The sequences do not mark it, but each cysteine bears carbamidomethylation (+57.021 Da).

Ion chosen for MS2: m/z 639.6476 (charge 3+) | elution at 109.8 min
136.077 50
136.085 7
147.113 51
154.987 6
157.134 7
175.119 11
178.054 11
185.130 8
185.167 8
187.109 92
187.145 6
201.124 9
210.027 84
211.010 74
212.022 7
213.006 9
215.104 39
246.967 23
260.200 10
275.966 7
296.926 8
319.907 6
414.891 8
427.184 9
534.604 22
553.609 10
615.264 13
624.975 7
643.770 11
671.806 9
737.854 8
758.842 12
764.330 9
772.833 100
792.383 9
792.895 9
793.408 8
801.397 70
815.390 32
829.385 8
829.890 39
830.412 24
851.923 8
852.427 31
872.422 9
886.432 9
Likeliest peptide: not identified
Observed mass: 1915.921 Da

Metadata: Peptides were generated by digestion with trypsin. Which instrument? Q Exactive.